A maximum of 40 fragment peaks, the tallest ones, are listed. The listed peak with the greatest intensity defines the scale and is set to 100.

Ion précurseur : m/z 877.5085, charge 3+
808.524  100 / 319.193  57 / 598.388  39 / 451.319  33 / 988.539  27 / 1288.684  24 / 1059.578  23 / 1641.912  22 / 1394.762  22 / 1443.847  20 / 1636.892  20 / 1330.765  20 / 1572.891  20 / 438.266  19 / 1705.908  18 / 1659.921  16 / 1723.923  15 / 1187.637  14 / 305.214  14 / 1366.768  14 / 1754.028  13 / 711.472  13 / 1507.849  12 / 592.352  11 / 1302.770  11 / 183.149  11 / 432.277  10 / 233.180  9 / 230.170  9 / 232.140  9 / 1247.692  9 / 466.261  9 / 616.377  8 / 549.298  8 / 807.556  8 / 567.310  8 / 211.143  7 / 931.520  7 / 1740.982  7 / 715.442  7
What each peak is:
ion	m/z
int PL-CO	183.149
int PL	211.143
intact tag	305.214
y1	451.319
y2	598.388
y3	711.472
y4	808.524
b5	1247.692
b6-CH4SO	1330.765
a6	1366.768
b6	1394.762
b7-CH4SO	1443.847
b7	1507.849
b8-CH4SO	1572.891
b8	1636.892
b9-CH4SO	1659.921
b9-H2O	1705.908
b9	1723.923
Call: (tmtpro)-K(tmtpro)M(ox)FESFIESVPLFK(tmtpro) (very high)
Monoisotopic mass: 2629.5011 Da; Bond coverage: 9 of 13; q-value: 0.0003; Residues whose order the peaks leave open: K1-S5

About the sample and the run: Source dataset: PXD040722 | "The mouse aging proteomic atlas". The biological material was derived from Mus musculus. Conditions of this sample: strain: C57BL/6J; genotype: wild type; mixed in run: ages 6, 15, 24 and 30 months. Protease: trypsin. The instrument in this experiment was Orbitrap Fusion Lumos.